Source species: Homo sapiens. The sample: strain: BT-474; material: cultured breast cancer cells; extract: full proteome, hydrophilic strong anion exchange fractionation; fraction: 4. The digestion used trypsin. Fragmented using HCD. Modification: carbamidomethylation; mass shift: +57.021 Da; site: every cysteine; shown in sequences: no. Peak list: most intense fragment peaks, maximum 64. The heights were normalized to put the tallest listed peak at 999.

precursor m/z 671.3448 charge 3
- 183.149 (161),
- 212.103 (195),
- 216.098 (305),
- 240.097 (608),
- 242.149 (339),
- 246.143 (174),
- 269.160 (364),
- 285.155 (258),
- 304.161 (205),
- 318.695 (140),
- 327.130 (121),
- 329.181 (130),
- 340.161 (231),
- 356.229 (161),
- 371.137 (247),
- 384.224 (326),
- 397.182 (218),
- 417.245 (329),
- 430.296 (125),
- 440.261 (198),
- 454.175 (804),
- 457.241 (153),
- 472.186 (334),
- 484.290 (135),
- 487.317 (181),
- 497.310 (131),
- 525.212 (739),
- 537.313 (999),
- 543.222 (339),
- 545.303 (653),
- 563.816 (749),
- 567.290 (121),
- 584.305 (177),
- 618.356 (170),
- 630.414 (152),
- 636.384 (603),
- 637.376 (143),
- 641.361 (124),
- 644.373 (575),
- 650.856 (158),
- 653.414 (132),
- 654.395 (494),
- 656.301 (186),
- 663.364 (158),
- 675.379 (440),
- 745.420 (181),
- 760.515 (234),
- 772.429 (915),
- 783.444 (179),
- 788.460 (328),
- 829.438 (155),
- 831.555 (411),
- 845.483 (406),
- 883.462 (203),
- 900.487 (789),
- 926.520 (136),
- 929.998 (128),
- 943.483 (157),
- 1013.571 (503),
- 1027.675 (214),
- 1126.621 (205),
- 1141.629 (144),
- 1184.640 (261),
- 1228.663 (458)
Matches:
1) [-17.0265]-QQMTALQSQLQQVQLER, high
Mods: cyclisation to pyroglutamate on the N-terminus | Chemical formula: C84H142N26O29S | Calculated mass: 2011.0157 Da | Precursor mass error: -1.5 ppm | Protein's organism: Homo sapiens | Neutral mass: 2011.013 Da | Residues whose order the peaks leave open: Q1-Q2, E16-R17
Fragment annotation: 304.161 = y2 | 417.245 = y3 | 545.303 = y4 | 644.373 = y5 | 772.429 = y6 | 900.487 = y7 | 1013.571 = y8 | 1141.629 = y9 | 1228.663 = y10 | 240.097 = b2 | 371.137 = b3 | 472.186 = b4 | 543.222 = b5 | 656.301 = b6 | 883.462 = y7-17 | 454.175 = b4-18 | 525.212 = b5-18 | 212.103 = a2 | 216.098 = internal-QS | 242.149 = internal-LQ | 329.181 = internal-LQS | 457.241 = internal-LQSQ